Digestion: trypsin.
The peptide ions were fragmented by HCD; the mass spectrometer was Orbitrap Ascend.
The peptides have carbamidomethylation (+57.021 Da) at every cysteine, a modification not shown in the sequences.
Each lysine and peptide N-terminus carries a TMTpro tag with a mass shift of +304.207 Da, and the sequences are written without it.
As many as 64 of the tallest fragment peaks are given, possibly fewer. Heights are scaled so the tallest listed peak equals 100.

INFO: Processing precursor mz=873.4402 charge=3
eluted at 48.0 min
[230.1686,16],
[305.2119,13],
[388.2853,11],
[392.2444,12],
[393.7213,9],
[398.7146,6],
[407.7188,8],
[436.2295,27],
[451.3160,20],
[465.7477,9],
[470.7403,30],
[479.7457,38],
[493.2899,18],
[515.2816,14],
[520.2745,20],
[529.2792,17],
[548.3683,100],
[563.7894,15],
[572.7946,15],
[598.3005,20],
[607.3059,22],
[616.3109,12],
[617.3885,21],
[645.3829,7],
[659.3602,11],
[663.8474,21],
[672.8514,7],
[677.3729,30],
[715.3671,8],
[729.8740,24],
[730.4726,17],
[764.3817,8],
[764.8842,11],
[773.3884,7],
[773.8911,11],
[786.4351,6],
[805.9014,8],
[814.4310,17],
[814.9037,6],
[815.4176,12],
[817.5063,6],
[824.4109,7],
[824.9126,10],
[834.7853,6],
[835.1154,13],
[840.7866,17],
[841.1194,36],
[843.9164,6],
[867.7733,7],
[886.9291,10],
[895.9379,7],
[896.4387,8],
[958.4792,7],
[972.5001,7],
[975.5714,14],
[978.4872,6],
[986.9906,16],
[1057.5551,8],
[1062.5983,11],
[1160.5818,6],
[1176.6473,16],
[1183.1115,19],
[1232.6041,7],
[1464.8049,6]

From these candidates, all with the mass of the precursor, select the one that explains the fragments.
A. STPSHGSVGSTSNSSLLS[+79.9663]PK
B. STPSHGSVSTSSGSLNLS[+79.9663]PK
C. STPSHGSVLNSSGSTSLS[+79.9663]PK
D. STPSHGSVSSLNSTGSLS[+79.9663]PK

D.

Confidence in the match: 99%
Identified fragments: 305.2119 (cleaved tag) | 392.2444 (b1) | 398.7146 (b5-18^2+) | 407.7188 (b5^2+) | 436.2295 (b6^2+) | 451.3160 (y1) | 470.7403 (b7-18^2+) | 479.7457 (b7^2+) | 493.2899 (b2) | 520.2745 (b8-18^2+) | 529.2792 (b8^2+) | 548.3683 (y2) | 563.7894 (b9-18^2+) | 572.7946 (b9^2+) | 607.3059 (b10-18^2+) | 616.3109 (b10^2+) | 617.3885 (y3-98) | 659.3602 (b4-18) | 663.8474 (b11-18^2+) | 672.8514 (b11^2+) | 677.3729 (b4) | 715.3671 (y3) | 729.8740 (b12^2+) | 730.4726 (y4-98) | 764.3817 (b13-18^2+) | 764.8842 (b13-18^2+ iso1) | 773.3884 (b13^2+) | 773.8911 (b13^2+ iso1) | 786.4351 (a5) | 814.4310 (b5) | 814.9037 (b14-18^2+) | 817.5063 (y5-98) | 840.7866 (precursor-98^3+) | 841.1194 (precursor-98^3+ iso1) | 843.9164 (b15-17^2+) | 867.7733 (precursor-17^3+) | 886.9291 (b16-18^2+) | 895.9379 (b16^2+) | 896.4387 (b16^2+ iso1) | 958.4792 (b7) | 972.5001 (y6) | 975.5714 (y7-98) | 986.9906 (b18-98^2+) | 1057.5551 (b8) | 1062.5983 (y8-98) | 1160.5818 (y8) | 1176.6473 (y9-98)